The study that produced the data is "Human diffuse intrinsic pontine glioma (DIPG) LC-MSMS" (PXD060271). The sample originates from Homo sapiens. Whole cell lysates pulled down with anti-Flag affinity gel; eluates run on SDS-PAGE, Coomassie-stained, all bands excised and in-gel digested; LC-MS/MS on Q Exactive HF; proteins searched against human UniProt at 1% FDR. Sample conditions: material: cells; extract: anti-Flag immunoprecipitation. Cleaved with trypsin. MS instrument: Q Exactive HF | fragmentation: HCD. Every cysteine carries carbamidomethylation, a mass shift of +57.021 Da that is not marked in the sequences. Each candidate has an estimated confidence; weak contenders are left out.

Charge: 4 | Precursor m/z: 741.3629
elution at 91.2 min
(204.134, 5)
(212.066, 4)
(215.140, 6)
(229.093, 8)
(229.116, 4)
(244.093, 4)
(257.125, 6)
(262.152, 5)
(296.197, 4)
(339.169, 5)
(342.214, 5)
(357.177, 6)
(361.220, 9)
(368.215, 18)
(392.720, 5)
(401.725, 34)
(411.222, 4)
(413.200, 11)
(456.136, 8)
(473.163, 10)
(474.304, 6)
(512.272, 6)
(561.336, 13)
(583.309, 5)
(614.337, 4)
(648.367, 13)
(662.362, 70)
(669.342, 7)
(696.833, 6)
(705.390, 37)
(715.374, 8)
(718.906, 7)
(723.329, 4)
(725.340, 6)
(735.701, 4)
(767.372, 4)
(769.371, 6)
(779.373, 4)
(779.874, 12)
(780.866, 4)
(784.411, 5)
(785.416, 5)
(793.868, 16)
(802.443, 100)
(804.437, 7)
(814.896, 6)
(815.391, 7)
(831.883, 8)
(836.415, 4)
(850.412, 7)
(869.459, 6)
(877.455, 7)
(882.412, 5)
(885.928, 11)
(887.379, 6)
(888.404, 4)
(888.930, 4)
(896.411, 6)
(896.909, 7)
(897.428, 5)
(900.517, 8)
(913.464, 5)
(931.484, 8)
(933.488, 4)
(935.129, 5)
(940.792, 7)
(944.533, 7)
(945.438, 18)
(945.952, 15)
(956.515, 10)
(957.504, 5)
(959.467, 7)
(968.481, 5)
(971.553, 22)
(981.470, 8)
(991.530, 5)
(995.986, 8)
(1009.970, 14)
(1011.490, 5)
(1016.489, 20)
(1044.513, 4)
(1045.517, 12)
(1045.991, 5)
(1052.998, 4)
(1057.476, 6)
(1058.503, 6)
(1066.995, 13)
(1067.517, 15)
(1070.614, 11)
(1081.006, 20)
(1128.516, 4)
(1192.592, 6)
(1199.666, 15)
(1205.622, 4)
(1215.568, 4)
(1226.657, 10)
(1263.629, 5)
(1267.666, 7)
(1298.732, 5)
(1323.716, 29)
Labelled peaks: [(262.152, "y2 +SR"), (361.220, "y3 +V"), (474.304, "y4 +L"), (561.336, "y5 +S"), (648.367, "y6 +S"), (705.390, "y7 +G"), (802.443, "y8 +P"), (401.725, "y8++"), (931.484, "y9 +E"), (1045.517, "y10 +N"), (1192.592, "y11 +F"), (1263.629, "y12 +A"), (1052.998, "y21++"), (940.792, "y28+++"), (257.125, "b4"), (793.868, "b17++"), (850.412, "b18++ +I"), (885.928, "b19++ +A"), (959.467, "b20++ +F"), (1016.489, "b21++ +N"), (1081.006, "b22++ +E"), (785.416, "y8-NH3"), (392.720, "y8-H2O++"), (913.464, "y9-H2O"), (357.177, "int(GGIE)")]
Candidate sequences:
1) AAGGIELFVGGIGPDGHIAFNEPGSSLVSR with a calcium ion in place of two protons (+37.947 Da); the site is not settled | 0.90
From protein: Glucosamine-6-phosphate deaminase 1 (GNPDA1, P46926); Position in protein: 127-156; Protein's organism: Homo sapiens